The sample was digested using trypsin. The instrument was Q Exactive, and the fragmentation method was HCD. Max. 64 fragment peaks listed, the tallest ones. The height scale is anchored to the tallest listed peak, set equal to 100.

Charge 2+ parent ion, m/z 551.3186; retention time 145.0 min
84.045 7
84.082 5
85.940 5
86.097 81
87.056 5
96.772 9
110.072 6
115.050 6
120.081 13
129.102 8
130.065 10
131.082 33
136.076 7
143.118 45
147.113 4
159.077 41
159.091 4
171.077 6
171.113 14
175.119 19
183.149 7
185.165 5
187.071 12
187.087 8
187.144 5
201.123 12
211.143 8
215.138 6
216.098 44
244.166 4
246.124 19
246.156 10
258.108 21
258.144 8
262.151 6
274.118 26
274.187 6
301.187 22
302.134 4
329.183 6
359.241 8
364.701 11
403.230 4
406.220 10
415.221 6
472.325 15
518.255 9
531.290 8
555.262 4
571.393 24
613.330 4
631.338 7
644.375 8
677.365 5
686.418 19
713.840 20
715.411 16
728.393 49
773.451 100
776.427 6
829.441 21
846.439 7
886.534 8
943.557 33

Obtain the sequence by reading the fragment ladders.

The precursor ion at m/z 551.3186 carries charge 2+, so its neutral mass is 1100.623 Da.

Take water plus a proton (19.018) as the start and read the y series from the C-terminus:
y1 175.119: +156.101 = R
y2 246.156: +71.037 = A
y3 359.241: +113.085 = L/I
y4 472.325: +113.084 = L/I
y5 571.393: +99.068 = V
y6 686.418: +115.025 = D
y7 773.451: +87.033 = S
y8 886.534: +113.083 = L/I
y9 943.557: +57.023 = G
Last y ion to MH+: 158.07 = possibly A + S, or G + T

We read the b series from the N-terminus, starting from a proton (1.007):
b2 159.077: +158.070 = possibly A + S, or G + T
b3 216.098: +57.021 = G
b4 329.183: +113.085 = L/I

From these steps alone: <gap 158.070>GLSDVLLAR. Each L may be isoleucine.

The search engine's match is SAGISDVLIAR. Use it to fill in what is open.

SA weighs 158.069, for the gap of 158.070.
Whole peptide: calculated 1100.619 Da, measured 1100.623.

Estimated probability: 0.99
Annotation: 773.451 y7+, 86.097 Imm-L/I, 143.118 internal-GI-CO, 216.098 b3+, 159.077 b2+, 943.557 y9+, 131.082 a2+, 571.393 y5+, 301.187 a4+, 175.119 y1+, 686.418 y6+, 472.325 y4+, 171.113 internal-GI, 201.123 internal-IS, 246.156 y2+, 886.534 y8+, 258.144 internal-GIS, 359.241 y3+, 415.221 internal-ISDV, 329.183 b4+, 302.134 internal-SDV